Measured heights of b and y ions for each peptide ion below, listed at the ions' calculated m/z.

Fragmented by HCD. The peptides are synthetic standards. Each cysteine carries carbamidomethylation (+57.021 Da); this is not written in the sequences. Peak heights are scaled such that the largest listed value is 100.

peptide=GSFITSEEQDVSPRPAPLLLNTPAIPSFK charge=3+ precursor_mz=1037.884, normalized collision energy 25
#1 147.113/2.3 (y1)
#2 292.129/26.7 (b3)
#3 405.213/19.7 (b4)
#4 478.266/47.3 (y4)
#5 506.261/17.3 (b5)
#6 591.350/1.3 (y5)
#7 593.293/5.2 (b6)
#8 705.921/6.1 (y13++)
#9 722.336/8.3 (b7)
#10 759.440/18.9 (y7)
#11 789.966/4.5 (y15++)
#12 851.378/7.5 (b8)
#13 851.408/7.5 (b16++)
#14 860.488/6.7 (y8)
#15 916.543/61.7 (y17++)
#16 956.476/5.8 (b18++)
#17 960.059/97.5 (y18++)
#18 974.531/13.3 (y9)
#19 979.437/7.8 (b9)
#20 1009.594/23.7 (y19++)
#21 1013.018/8.0 (b19++)
#22 1067.107/29.4 (y20++)
#23 1069.560/5.8 (b20++)
#24 1087.615/11.6 (y10)
#25 1094.464/9.3 (b10)
#26 1126.582/4.7 (b21++)
#27 1131.136/27.0 (y21++)
#28 1177.105/8.4 (b22++)
#29 1193.532/11.4 (b11)
#30 1195.658/45.3 (y22++)
#31 1200.699/4.7 (y11)
#32 1225.632/8.4 (b23++)
#33 1260.179/32.4 (y23++)
#34 1280.564/8.4 (b12)
#35 1303.695/68.8 (y24++)
#36 1317.692/8.3 (b25++)
#37 1354.219/100.0 (y25++)

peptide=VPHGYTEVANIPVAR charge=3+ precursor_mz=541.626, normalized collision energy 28
#1 175.119/3.4 (y1)
#2 197.128/1.2 (b2)
#3 221.642/17.1 (y4++)
#4 246.156/2.2 (y2)
#5 278.184/1.4 (y5++)
#6 334.187/0.8 (b3)
#7 345.224/4.7 (y3)
#8 370.724/0.2 (y7++)
#9 391.209/0.4 (b4)
#10 392.685/3.5 (b7++)
#11 442.219/4.9 (b8++)
#12 442.277/100.0 (y4)
#13 477.738/3.3 (b9++)
#14 534.759/5.6 (b10++)
#15 554.272/1.2 (b5)
#16 555.361/6.4 (y5)
#17 591.301/1.6 (b11++)
#18 655.320/1.2 (b6)
#19 669.404/14.1 (y6)
#20 740.441/7.1 (y7)
#21 784.362/13.9 (b7)
#22 839.510/0.7 (y8)
#23 883.431/8.8 (b8)
#24 954.468/7.1 (b9)
#25 1068.511/15.4 (b10)
#26 1181.595/1.8 (b11)

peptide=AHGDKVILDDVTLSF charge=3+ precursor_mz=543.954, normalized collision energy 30
#1 166.086/100.0 (y1)
#2 209.103/18.9 (b2)
#3 253.118/65.2 (y2)
#4 266.125/1.7 (b3)
#5 361.203/2.1 (b7++)
#6 366.202/1.6 (y3)
#7 381.152/2.3 (b4)
#8 417.745/3.1 (b8++)
#9 475.259/6.7 (b9++)
#10 509.247/2.4 (b5)
#11 532.772/27.1 (b10++)
#12 582.306/16.8 (b11++)
#13 608.315/6.7 (b6)
#14 632.830/19.8 (b12++)
#15 689.372/2.9 (b13++)
#16 721.399/7.5 (b7)
#17 732.888/2.4 (b14++)
#18 834.483/5.7 (b8)
#19 949.510/3.9 (b9)
#20 1064.537/4.1 (b10)
#21 1163.605/4.7 (b11)
#22 1264.653/3.3 (b12)

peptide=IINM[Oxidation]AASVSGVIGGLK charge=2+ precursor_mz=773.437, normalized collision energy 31
#1 147.113/21.0 (y1)
#2 227.175/5.8 (b2)
#3 260.197/6.9 (y2)
#4 317.218/6.6 (y3)
#5 341.218/27.8 (b3)
#6 374.240/38.6 (y4)
#7 487.324/30.5 (y5)
#8 488.254/15.3 (b4)
#9 559.291/12.8 (b5)
#10 603.332/6.3 (y13++)
#11 630.328/12.5 (b6)
#12 643.414/25.5 (y7)
#13 717.360/5.4 (b7)
#14 730.446/59.8 (y8)
#15 816.428/7.2 (b8)
#16 829.514/29.4 (y9)
#17 916.546/95.4 (y10)
#18 987.583/75.8 (y11)
#19 1058.620/100.0 (y12)
#20 1205.656/60.0 (y13)

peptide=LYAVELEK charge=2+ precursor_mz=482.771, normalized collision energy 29
#1 147.113/5.7 (y1)
#2 276.155/3.9 (y2)
#3 277.155/25.6 (b2)
#4 348.192/5.7 (b3)
#5 389.239/5.2 (y3)
#6 426.229/3.8 (y7++)
#7 518.282/7.3 (y4)
#8 617.350/15.8 (y5)
#9 688.388/100.0 (y6)
#10 689.387/26.9 (b6)
#11 851.451/30.3 (y7)

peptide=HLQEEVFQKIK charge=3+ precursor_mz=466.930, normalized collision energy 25
#1 147.113/15.3 (y1)
#2 251.150/18.5 (b2)
#3 254.629/2.2 (b4++)
#4 258.679/1.4 (y4++)
#5 260.197/6.4 (y2)
#6 319.151/15.2 (b5++)
#7 332.213/35.7 (y5++)
#8 368.685/3.2 (b6++)
#9 379.209/11.5 (b3)
#10 381.747/22.8 (y6++)
#11 388.292/14.1 (y3)
#12 442.219/2.3 (b7++)
#13 446.269/6.8 (y7++)
#14 508.251/45.7 (b4)
#15 510.790/1.5 (y8++)
#16 516.350/33.3 (y4)
#17 570.296/1.3 (b9++)
#18 574.819/8.9 (y9++)
#19 626.838/13.7 (b10++)
#20 631.361/14.9 (y10++)
#21 637.294/100.0 (b5)
#22 663.419/91.8 (y5)
#23 736.362/45.1 (b6)
#24 762.487/22.3 (y6)
#25 883.431/5.8 (b7)
#26 891.530/3.3 (y7)
#27 1011.489/6.5 (b8)
#28 1020.572/1.7 (y8)
#29 1139.584/1.2 (b9)

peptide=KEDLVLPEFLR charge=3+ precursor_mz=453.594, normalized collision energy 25
#1 175.119/2.6 (y1)
#2 218.139/0.4 (y3++)
#3 243.632/0.1 (b4++)
#4 258.145/3.5 (b2)
#5 288.203/1.9 (y2)
#6 293.166/1.2 (b5++)
#7 331.187/100.0 (y5++)
#8 349.708/0.4 (b6++)
#9 373.172/2.8 (b3)
#10 387.729/5.9 (y6++)
#11 398.234/0.2 (b7++)
#12 435.271/16.0 (y3)
#13 462.755/0.1 (b8++)
#14 486.256/13.7 (b4)
#15 564.314/15.6 (y4)
#16 585.324/73.5 (b5)
#17 661.367/89.9 (y5)
#18 698.408/18.0 (b6)
#19 774.451/3.2 (y6)
#20 873.519/0.1 (y7)
#21 924.504/0.3 (b8)
#22 1071.572/0.1 (b9)

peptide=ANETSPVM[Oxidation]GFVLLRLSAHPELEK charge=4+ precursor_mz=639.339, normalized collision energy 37
#1 147.113/45.0 (y1)
#2 186.087/89.0 (b2)
#3 276.155/11.1 (y2)
#4 308.171/9.3 (y5++)
#5 315.130/28.2 (b3)
#6 389.239/32.6 (y3)
#7 416.178/7.3 (b4)
#8 518.282/8.1 (y4)
#9 590.328/7.9 (y10++)
#10 615.335/100.0 (y5)
#11 619.341/9.9 (y16+++)
#12 646.870/12.7 (y11++)
#13 684.715/64.2 (y18+++)
#14 703.412/21.8 (y12++)
#15 713.726/21.2 (y19+++)
#16 752.394/7.1 (y6)
#17 752.946/36.2 (y13++)
#18 826.480/20.2 (y14++)
#19 854.991/71.9 (y15++)
#20 928.509/77.4 (y16++)
#21 978.043/28.9 (y17++)
#22 1026.569/13.0 (y18++)

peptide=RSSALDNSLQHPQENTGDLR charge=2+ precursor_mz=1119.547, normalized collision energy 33
#1 175.119/11.2 (y1)
#2 288.203/100.0 (y2)
#3 515.294/2.4 (b5)
#4 561.299/1.7 (y5)
#5 630.321/65.3 (b6)
#6 675.342/9.2 (y6)
#7 744.363/2.0 (b7)
#8 944.480/2.1 (b9)
#9 975.949/2.7 (b18++)
#10 1029.496/12.0 (y9)
#11 1041.496/5.8 (y19++)
#12 1072.538/6.3 (b10)
#13 1166.555/4.9 (y10)
#14 1209.597/13.1 (b11)
#15 1563.751/2.0 (b14)
#16 1608.772/16.2 (y14)
#17 1950.890/6.3 (b18)

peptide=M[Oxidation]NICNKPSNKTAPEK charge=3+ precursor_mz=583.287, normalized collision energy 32
#1 147.113/23.4 (y1)
#2 262.086/42.1 (b2)
#3 273.150/1.5 (y5++)
#4 276.155/4.5 (y2)
#5 337.198/3.5 (y6++)
#6 373.208/46.4 (y3)
#7 375.170/32.8 (b3)
#8 389.173/1.6 (b6++)
#9 394.219/3.3 (y7++)
#10 437.735/2.2 (y8++)
#11 444.245/11.9 (y4)
#12 486.261/34.6 (y9++)
#13 535.200/2.1 (b4)
#14 545.293/18.7 (y5)
#15 550.309/13.8 (y10++)
#16 602.284/1.2 (b10++)
#17 607.330/14.0 (y11++)
#18 649.243/1.6 (b5)
#19 652.808/2.9 (b11++)
#20 673.388/6.1 (y6)
#21 687.346/100.0 (y12++)
#22 688.326/5.0 (b12++)
#23 736.853/2.8 (b13++)
#24 743.888/52.8 (y13++)
#25 777.338/2.9 (b6)
#26 787.431/4.0 (y7)
#27 800.909/24.2 (y14++)
#28 874.463/9.1 (y8)
#29 971.516/54.0 (y9)
#30 1099.611/2.4 (y10)
#31 1213.654/1.6 (y11)

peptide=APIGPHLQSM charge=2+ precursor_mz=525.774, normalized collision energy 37
#1 150.058/72.0 (y1)
#2 169.097/100.0 (b2)
#3 237.090/53.1 (y2)
#4 282.181/5.7 (b3)
#5 287.161/3.3 (b6++)
#6 339.203/11.6 (b4)
#7 365.149/4.6 (y3)
#8 407.732/4.4 (b8++)
#9 478.233/3.5 (y4)
#10 490.255/5.5 (y9++)
#11 573.314/21.6 (b6)
#12 615.292/14.3 (y5)
#13 686.398/20.9 (b7)
#14 712.345/21.6 (y6)
#15 769.366/68.2 (y7)
#16 814.457/17.7 (b8)
#17 882.450/45.1 (y8)
#18 901.489/3.4 (b9)
#19 979.503/10.9 (y9)